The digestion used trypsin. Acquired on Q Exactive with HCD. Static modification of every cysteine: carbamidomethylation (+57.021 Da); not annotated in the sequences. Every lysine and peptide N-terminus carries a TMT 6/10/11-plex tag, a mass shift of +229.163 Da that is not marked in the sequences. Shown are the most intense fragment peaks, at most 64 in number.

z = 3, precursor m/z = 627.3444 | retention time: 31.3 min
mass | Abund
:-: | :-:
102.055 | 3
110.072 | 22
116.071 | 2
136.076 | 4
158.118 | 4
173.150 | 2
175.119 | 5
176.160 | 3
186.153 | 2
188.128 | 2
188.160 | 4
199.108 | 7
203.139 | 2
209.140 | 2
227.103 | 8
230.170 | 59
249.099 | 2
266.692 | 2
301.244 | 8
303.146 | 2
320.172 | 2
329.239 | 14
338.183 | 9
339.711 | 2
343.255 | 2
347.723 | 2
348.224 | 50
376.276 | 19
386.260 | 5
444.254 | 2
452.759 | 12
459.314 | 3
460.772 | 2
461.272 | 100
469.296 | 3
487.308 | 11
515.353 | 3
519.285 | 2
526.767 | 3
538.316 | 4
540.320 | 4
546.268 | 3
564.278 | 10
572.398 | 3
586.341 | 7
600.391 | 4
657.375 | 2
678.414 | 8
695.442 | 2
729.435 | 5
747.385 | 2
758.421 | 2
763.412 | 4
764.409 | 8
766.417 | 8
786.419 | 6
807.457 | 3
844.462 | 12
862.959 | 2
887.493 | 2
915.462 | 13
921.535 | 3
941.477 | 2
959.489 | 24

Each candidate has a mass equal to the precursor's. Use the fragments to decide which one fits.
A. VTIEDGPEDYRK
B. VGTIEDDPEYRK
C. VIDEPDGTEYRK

Selected: B, VGTIEDDPEYRK.

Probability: 0.99
Ion assignments:
- y_1, 376.276
- y_2++, 266.692
- y_3, 695.442
- y_3++, 348.224
- y_5, 921.535
- y_5++, 461.272
- b_1, 329.239
- b_2, 386.260
- b_3, 487.308
- b_4, 600.391
- b_5, 729.435
- b_6, 844.462
- b_7, 959.489
- y_2-NH3, 515.353
- y_3-NH3, 678.414
- y_3-NH3++, 339.711
- y_4-NH3, 807.457
- y_5-NH3++, 452.759
- b_3-H2O, 469.296
- b_7-H2O, 941.477
- a_1, 301.244
- a_3, 459.314
- a_4, 572.398
- int. PE-CO, 199.108
- int. PE, 227.103
- int. YR, 320.172
- int. PEYR, 546.268
- Imm-E, 102.055
- Imm-Y, 136.076
- tag ion, 230.170